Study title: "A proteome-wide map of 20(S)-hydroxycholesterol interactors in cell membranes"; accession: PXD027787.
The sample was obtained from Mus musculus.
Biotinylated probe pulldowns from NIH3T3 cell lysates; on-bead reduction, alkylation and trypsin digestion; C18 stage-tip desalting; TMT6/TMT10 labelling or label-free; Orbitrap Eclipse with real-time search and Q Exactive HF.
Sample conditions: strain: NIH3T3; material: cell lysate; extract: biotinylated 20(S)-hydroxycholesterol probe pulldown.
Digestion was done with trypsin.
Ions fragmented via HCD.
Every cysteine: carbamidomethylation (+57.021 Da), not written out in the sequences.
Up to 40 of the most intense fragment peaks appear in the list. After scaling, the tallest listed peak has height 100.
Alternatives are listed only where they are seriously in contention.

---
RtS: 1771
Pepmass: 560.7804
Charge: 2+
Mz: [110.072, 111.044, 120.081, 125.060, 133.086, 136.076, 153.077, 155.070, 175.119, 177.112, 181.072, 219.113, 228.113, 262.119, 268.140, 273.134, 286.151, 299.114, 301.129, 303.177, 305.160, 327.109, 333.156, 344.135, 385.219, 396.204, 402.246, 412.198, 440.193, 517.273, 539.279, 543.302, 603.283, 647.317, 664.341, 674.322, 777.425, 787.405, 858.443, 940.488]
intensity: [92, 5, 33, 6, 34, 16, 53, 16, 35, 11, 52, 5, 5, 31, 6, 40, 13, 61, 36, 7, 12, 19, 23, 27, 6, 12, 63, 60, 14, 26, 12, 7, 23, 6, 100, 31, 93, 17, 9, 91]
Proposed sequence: (carb)-HYLFDVQR (confidence 90%)
PTMs: carbamylation on the N-terminus
Monoisotopic mass: 1119.5461 Da
Precursor error: +0.1 ppm
Matched intensity: 59%
Cleavages seen: 7 of 7
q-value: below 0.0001
Taxon: Mus musculus
Precursor neutral mass: 1119.546 Da
Matched peaks: 175.119 = y1, 303.177 = y2, 402.246 = y3, 517.273 = y4, 664.341 = y5, 777.425 = y6, 940.488 = y7, 181.072 = b1, 344.135 = b2, 286.151 = y2-NH3, 385.219 = y3-NH3, 647.317 = y5-NH3, 153.077 = a1, 110.072 = immonium H, 120.081 = immonium F, 136.076 = immonium Y